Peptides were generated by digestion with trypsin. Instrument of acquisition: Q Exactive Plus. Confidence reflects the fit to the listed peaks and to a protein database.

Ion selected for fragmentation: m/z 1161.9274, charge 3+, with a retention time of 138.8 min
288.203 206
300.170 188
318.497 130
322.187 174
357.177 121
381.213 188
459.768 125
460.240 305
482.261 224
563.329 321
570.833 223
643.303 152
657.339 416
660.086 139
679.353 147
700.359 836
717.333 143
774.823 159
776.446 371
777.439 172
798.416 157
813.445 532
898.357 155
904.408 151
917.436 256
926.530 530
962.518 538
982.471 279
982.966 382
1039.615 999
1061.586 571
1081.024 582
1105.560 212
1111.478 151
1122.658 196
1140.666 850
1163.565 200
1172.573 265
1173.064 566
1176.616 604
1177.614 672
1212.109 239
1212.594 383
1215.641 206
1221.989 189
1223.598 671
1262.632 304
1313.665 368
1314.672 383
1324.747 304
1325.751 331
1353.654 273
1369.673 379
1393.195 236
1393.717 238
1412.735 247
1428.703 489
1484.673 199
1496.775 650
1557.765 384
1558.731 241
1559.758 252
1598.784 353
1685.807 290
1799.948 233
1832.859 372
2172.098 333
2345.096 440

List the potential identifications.
LRDLSDIIITPSPVMFQEDHDVWNVQLFR (firm)

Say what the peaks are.
322.187 y2
381.213 int PSPV
563.329 y4
570.833 b10²⁺
657.339 y10²⁺
700.359 b6
776.446 y6
813.445 b7
926.530 b8
962.518 y7
982.471 y15²⁺
982.966 y15²⁺ 13C
1039.615 b9
1061.586 y8
1122.658 b10-H2O
1140.666 b10
1163.565 y19-H2O²⁺
1172.573 y19²⁺
1176.616 y9
1177.614 y9 13C
1212.109 b21²⁺
1313.665 y10
1314.672 y10 13C
1324.747 b12
1325.751 b12 13C
1428.703 y11
1557.765 y12
1598.784 y27-H2O²⁺
1685.807 y13
1832.859 y14

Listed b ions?
b6, b7, b8, b9, b10, b12 and b21.

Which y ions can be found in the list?
y2, y4, y6, y7, y8, y9, y10, y11, y12, y13, y14, y15 and y19.

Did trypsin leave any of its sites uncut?
Missed sites: 1, after R2.

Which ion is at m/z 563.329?
That peak, m/z 563.329, is y4: the last 4 residues (QLFR), charge 1+.